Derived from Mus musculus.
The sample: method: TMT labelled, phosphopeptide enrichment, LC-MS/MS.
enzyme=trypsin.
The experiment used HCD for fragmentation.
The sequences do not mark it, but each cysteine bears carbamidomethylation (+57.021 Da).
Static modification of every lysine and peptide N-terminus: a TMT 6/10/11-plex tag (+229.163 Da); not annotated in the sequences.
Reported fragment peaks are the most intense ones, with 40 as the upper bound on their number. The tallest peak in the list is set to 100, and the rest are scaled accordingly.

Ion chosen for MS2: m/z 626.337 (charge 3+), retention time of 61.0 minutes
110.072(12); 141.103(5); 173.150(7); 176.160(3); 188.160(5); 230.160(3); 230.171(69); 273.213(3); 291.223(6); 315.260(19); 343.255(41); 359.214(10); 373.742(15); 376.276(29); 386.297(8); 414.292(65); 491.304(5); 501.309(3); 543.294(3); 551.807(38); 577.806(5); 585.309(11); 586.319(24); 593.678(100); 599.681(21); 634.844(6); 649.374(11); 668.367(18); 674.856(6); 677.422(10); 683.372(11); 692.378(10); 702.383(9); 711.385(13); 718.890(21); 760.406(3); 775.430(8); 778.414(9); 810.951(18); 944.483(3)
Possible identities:
- LAPPS(+79.97)PAREGTDK (confidence 99%)
Mods: phosphorylation on S5
Molecular formula: C73[13C]8H136N19[15N]2O27P
Explained intensity: 73%
Cleavages seen: 7 of 12
Measured neutral mass: 1875.989 Da
Order not fixed by the main ion series: P3-S5, P6-R8, G10-T11
Peaks accounted for:
ion	m/z
cleaved tag	230.171
a1	315.260
b1	343.255
y1	376.276
a2	386.297
b2	414.292
y2	491.304
b8-98(2+)	501.309
y8-17(2+)	543.294
y8(2+)	551.807
y9-98(2+)	586.319
prec-98(3+)	593.678
y10-98(2+)	634.844
y4	649.374
b5-98	677.422
y11-98(2+)	683.372
b12-98(2+)	702.383
y12-98(2+)	718.890
y5-18	760.406
y5	778.414